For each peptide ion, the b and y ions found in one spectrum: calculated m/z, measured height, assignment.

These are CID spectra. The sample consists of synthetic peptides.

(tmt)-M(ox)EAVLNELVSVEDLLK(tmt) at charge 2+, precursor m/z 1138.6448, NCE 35
mass_to_charge=376.276; abundance=32; label=y1
mass_to_charge=377.206; abundance=8; label=b1
mass_to_charge=489.360; abundance=23; label=y2
mass_to_charge=506.248; abundance=8; label=b2
mass_to_charge=577.285; abundance=16; label=b3
mass_to_charge=602.444; abundance=52; label=y3
mass_to_charge=622.887; abundance=1; label=y9(2+)
mass_to_charge=676.354; abundance=22; label=b4
mass_to_charge=717.471; abundance=21; label=y4
mass_to_charge=789.438; abundance=20; label=b5
mass_to_charge=846.513; abundance=32; label=y5
mass_to_charge=903.481; abundance=8; label=b6
mass_to_charge=945.582; abundance=24; label=y6
mass_to_charge=1032.614; abundance=100; label=y7
mass_to_charge=1131.682; abundance=15; label=y8
mass_to_charge=1145.607; abundance=11; label=b8
mass_to_charge=1244.766; abundance=74; label=y9
mass_to_charge=1331.708; abundance=12; label=b10
mass_to_charge=1373.809; abundance=17; label=y10
mass_to_charge=1430.776; abundance=2; label=b11
mass_to_charge=1487.852; abundance=32; label=y11
mass_to_charge=1559.819; abundance=9; label=b12
mass_to_charge=1600.936; abundance=34; label=y12
mass_to_charge=1674.846; abundance=23; label=b13
mass_to_charge=1700.004; abundance=12; label=y13
mass_to_charge=1771.041; abundance=13; label=y14
mass_to_charge=1787.930; abundance=8; label=b14
mass_to_charge=1900.084; abundance=6; label=y15
mass_to_charge=1901.014; abundance=15; label=b15

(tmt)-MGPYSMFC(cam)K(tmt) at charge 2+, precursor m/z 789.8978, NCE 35
mass_to_charge=361.211; abundance=39; label=b1
mass_to_charge=376.276; abundance=23; label=y1
mass_to_charge=418.232; abundance=32; label=b2
mass_to_charge=515.285; abundance=2; label=b3
mass_to_charge=536.306; abundance=41; label=y2
mass_to_charge=581.285; abundance=2; label=y7(2+)
mass_to_charge=609.796; abundance=3; label=y8(2+)
mass_to_charge=678.348; abundance=22; label=b4
mass_to_charge=683.375; abundance=50; label=y3
mass_to_charge=765.380; abundance=31; label=b5
mass_to_charge=814.415; abundance=28; label=y4
mass_to_charge=896.421; abundance=26; label=b6
mass_to_charge=901.447; abundance=48; label=y5
mass_to_charge=1043.489; abundance=25; label=b7
mass_to_charge=1064.511; abundance=9; label=y6
mass_to_charge=1161.563; abundance=47; label=y7
mass_to_charge=1203.520; abundance=16; label=b8
mass_to_charge=1218.585; abundance=100; label=y8

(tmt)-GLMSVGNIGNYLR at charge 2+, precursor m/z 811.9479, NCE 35
mass_to_charge=287.192; abundance=30; label=b1
mass_to_charge=288.203; abundance=5; label=y2
mass_to_charge=400.276; abundance=58; label=b2
mass_to_charge=451.266; abundance=6; label=y3
mass_to_charge=453.743; abundance=1; label=y8(2+)
mass_to_charge=503.277; abundance=14; label=y9(2+)
mass_to_charge=531.316; abundance=62; label=b3
mass_to_charge=546.793; abundance=1; label=y10(2+)
mass_to_charge=565.309; abundance=5; label=y4
mass_to_charge=618.348; abundance=74; label=b4
mass_to_charge=622.331; abundance=32; label=y5
mass_to_charge=668.856; abundance=13; label=y12(2+)
mass_to_charge=717.417; abundance=54; label=b5
mass_to_charge=735.415; abundance=20; label=y6
mass_to_charge=774.438; abundance=30; label=b6
mass_to_charge=849.458; abundance=16; label=y7
mass_to_charge=888.481; abundance=83; label=b7
mass_to_charge=906.479; abundance=100; label=y8
mass_to_charge=1001.565; abundance=46; label=b8
mass_to_charge=1005.548; abundance=44; label=y9
mass_to_charge=1058.587; abundance=20; label=b9
mass_to_charge=1092.580; abundance=91; label=y10
mass_to_charge=1172.630; abundance=32; label=b10
mass_to_charge=1223.620; abundance=72; label=y11
mass_to_charge=1335.693; abundance=23; label=b11
mass_to_charge=1336.704; abundance=28; label=y12
mass_to_charge=1448.777; abundance=28; label=b12

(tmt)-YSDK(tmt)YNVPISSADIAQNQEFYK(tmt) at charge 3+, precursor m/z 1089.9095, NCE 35
mass_to_charge=343.707; abundance=3; label=y3(2+)
mass_to_charge=376.276; abundance=26; label=y1
mass_to_charge=393.234; abundance=1; label=b1
mass_to_charge=476.779; abundance=2; label=b4(2+)
mass_to_charge=480.266; abundance=4; label=b2
mass_to_charge=529.279; abundance=6; label=y6(2+)
mass_to_charge=539.339; abundance=15; label=y2
mass_to_charge=558.310; abundance=3; label=b5(2+)
mass_to_charge=595.292; abundance=37; label=b3
mass_to_charge=615.332; abundance=32; label=b6(2+)
mass_to_charge=664.866; abundance=70; label=b7(2+)
mass_to_charge=685.369; abundance=15; label=y9(2+)
mass_to_charge=686.407; abundance=27; label=y3
mass_to_charge=713.393; abundance=9; label=b8(2+)
mass_to_charge=742.883; abundance=4; label=y10(2+)
mass_to_charge=769.935; abundance=27; label=b9(2+)
mass_to_charge=778.401; abundance=3; label=y11(2+)
mass_to_charge=813.451; abundance=10; label=b10(2+)
mass_to_charge=815.450; abundance=19; label=y4
mass_to_charge=856.967; abundance=12; label=b11(2+)
mass_to_charge=865.433; abundance=3; label=y13(2+)
mass_to_charge=892.485; abundance=5; label=b12(2+)
mass_to_charge=943.509; abundance=23; label=y5
mass_to_charge=949.999; abundance=100; label=b13(2+)
mass_to_charge=952.550; abundance=11; label=b4
mass_to_charge=970.502; abundance=17; label=y15(2+)
mass_to_charge=1006.541; abundance=43; label=b14(2+)
mass_to_charge=1020.036; abundance=12; label=y16(2+)
mass_to_charge=1042.059; abundance=52; label=b15(2+)
mass_to_charge=1057.552; abundance=95; label=y6
mass_to_charge=1077.057; abundance=2; label=y17(2+)
mass_to_charge=1106.089; abundance=10; label=b16(2+)
mass_to_charge=1115.614; abundance=7; label=b5
mass_to_charge=1158.589; abundance=1; label=y18(2+)
mass_to_charge=1163.110; abundance=7; label=b17(2+)
mass_to_charge=1185.610; abundance=15; label=y7
mass_to_charge=1227.139; abundance=16; label=b18(2+)
mass_to_charge=1229.657; abundance=13; label=b6
mass_to_charge=1256.647; abundance=25; label=y8
mass_to_charge=1291.661; abundance=15; label=b19(2+)
mass_to_charge=1328.725; abundance=55; label=b7
mass_to_charge=1337.218; abundance=32; label=y19(2+)
mass_to_charge=1365.195; abundance=10; label=b20(2+)
mass_to_charge=1369.731; abundance=14; label=y9
mass_to_charge=1394.732; abundance=1; label=y20(2+)
mass_to_charge=1438.248; abundance=9; label=y21(2+)
mass_to_charge=1446.726; abundance=27; label=b21(2+)
mass_to_charge=1484.758; abundance=16; label=y10
mass_to_charge=1538.862; abundance=9; label=b9
mass_to_charge=1555.795; abundance=16; label=y11
mass_to_charge=1625.894; abundance=1; label=b10
mass_to_charge=1642.827; abundance=6; label=y12
mass_to_charge=1729.859; abundance=7; label=y13
mass_to_charge=1783.963; abundance=5; label=b12
mass_to_charge=1898.990; abundance=1; label=b13
mass_to_charge=1939.996; abundance=17; label=y15

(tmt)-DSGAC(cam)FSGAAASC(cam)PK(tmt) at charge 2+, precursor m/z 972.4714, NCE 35
mass_to_charge=345.197; abundance=15; label=b1
mass_to_charge=376.276; abundance=85; label=y1
mass_to_charge=432.229; abundance=7; label=b2
mass_to_charge=473.328; abundance=100; label=y2
mass_to_charge=489.251; abundance=12; label=b3
mass_to_charge=560.288; abundance=19; label=b4
mass_to_charge=633.359; abundance=24; label=y3
mass_to_charge=692.831; abundance=11; label=y11(2+)
mass_to_charge=720.391; abundance=72; label=y4
mass_to_charge=728.350; abundance=2; label=y12(2+)
mass_to_charge=791.428; abundance=40; label=y5
mass_to_charge=800.376; abundance=4; label=y14(2+)
mass_to_charge=862.465; abundance=44; label=y6
mass_to_charge=867.387; abundance=29; label=b6
mass_to_charge=933.503; abundance=11; label=y7
mass_to_charge=954.419; abundance=64; label=b7
mass_to_charge=990.524; abundance=25; label=y8
mass_to_charge=1011.440; abundance=21; label=b8
mass_to_charge=1077.556; abundance=40; label=y9
mass_to_charge=1082.477; abundance=43; label=b9
mass_to_charge=1153.515; abundance=48; label=b10
mass_to_charge=1224.624; abundance=68; label=y10
mass_to_charge=1311.584; abundance=40; label=b12
mass_to_charge=1384.655; abundance=25; label=y11
mass_to_charge=1455.692; abundance=7; label=y12
mass_to_charge=1471.614; abundance=45; label=b13
mass_to_charge=1512.714; abundance=11; label=y13
mass_to_charge=1568.667; abundance=41; label=b14
mass_to_charge=1599.746; abundance=30; label=y14

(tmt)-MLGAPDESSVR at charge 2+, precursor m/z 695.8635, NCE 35
mass_to_charge=361.211; abundance=29; label=b1
mass_to_charge=448.251; abundance=33; label=y4
mass_to_charge=474.295; abundance=25; label=b2
mass_to_charge=531.316; abundance=20; label=b3
mass_to_charge=577.294; abundance=100; label=y5
mass_to_charge=602.353; abundance=55; label=b4
mass_to_charge=789.374; abundance=30; label=y7
mass_to_charge=814.433; abundance=91; label=b6
mass_to_charge=860.411; abundance=10; label=y8
mass_to_charge=917.432; abundance=43; label=y9
mass_to_charge=943.476; abundance=27; label=b7
mass_to_charge=1030.508; abundance=50; label=b8
mass_to_charge=1117.540; abundance=8; label=b9
mass_to_charge=1216.608; abundance=11; label=b10

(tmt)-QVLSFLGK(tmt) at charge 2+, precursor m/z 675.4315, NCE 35
mass_to_charge=347.228; abundance=3; label=y4(2+)
mass_to_charge=358.229; abundance=84; label=b1
mass_to_charge=376.276; abundance=55; label=y1
mass_to_charge=390.744; abundance=3; label=y5(2+)
mass_to_charge=433.297; abundance=100; label=y2
mass_to_charge=447.287; abundance=5; label=y6(2+)
mass_to_charge=457.297; abundance=88; label=b2
mass_to_charge=546.381; abundance=69; label=y3
mass_to_charge=570.381; abundance=83; label=b3
mass_to_charge=657.413; abundance=63; label=b4
mass_to_charge=693.450; abundance=46; label=y4
mass_to_charge=780.482; abundance=95; label=y5
mass_to_charge=804.482; abundance=39; label=b5
mass_to_charge=893.566; abundance=92; label=y6
mass_to_charge=917.566; abundance=52; label=b6
mass_to_charge=974.587; abundance=21; label=b7
mass_to_charge=992.634; abundance=88; label=y7